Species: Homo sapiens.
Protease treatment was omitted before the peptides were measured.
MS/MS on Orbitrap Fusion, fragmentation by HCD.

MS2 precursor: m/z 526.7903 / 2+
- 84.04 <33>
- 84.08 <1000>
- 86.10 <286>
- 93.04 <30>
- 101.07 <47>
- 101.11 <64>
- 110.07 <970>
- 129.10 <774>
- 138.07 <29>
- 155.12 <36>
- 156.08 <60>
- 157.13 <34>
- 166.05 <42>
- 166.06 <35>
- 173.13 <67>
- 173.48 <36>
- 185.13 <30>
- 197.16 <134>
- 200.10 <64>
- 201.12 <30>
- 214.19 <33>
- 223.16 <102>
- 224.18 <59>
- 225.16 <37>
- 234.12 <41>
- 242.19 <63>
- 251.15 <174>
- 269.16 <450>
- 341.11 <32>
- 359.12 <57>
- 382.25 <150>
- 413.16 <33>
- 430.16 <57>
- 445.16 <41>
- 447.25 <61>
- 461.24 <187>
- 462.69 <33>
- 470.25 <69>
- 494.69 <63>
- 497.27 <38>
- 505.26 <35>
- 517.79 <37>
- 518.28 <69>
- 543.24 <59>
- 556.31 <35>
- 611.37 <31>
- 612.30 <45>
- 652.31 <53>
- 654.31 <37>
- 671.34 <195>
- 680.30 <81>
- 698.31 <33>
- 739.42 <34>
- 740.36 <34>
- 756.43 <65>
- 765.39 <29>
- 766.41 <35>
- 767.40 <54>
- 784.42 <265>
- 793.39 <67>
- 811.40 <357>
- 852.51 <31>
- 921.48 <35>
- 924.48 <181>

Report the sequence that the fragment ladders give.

Precursor (2+) at m/z 526.7903: neutral mass 1051.566 Da.

y series from the C-terminal end, starting value H2O + H+ (19.018):
y2 269.16: +250.14 = perhaps H + L/I (order unknown)
y3 382.25: +113.09 = L/I
y4 497.27: +115.02 = D
y5 612.30: +115.03 = D
y6 740.36: +128.06 = Q
y7 811.40: +71.04 = A
y8 924.48: +113.08 = L/I
MH+ exceeds the last y ion by 128.09, corresponding to K

b series, read from the N-terminus, starting from a proton (1.007):
b2 242.19: +241.18 = perhaps K + L/I (order unknown)
b 556.31: +314.12 = perhaps Q + W (order unknown)
b 671.34: +115.03 = D
b 784.42: +113.08 = L/I
b 921.48: +137.06 = H
From the end of the b ladder to the whole peptide (MH+, less water): 113.08 = L/I

So the match is KLAQDDLHI, and its mass works out to 1051.566 Da. Caveat: nothing in these steps tells L from I.

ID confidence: confident, 99%
Peak identities: imm Q-NH3 = 84.04; imm K-NH3 = 84.08; imm L/I = 86.10; imm Q = 101.07; a1+ = 101.11; imm H = 110.07; internal-LA-CO = 157.13; internal-LA = 185.13; internal-AQ = 200.10; a2+ = 214.19; b2-H2O+ = 224.18; b2-NH3+ = 225.16; b2+ = 242.19; y2-H2O+ = 251.15; y2+ = 269.16; internal-QDD = 359.12; y3+ = 382.25; internal-AQDD = 430.16; b8++ = 461.24; y4+ = 497.27; prec-H2O++ = 517.79; prec-NH3++ = 518.28; b5+ = 556.31; y5+ = 612.30; b6-NH3+ = 654.31; b6+ = 671.34; y6+ = 740.36; a7+ = 756.43; b7-H2O+ = 766.41; b7-NH3+ = 767.40; b7+ = 784.42; y7-H2O+ = 793.39; y7+ = 811.40; b8+ = 921.48; y8+ = 924.48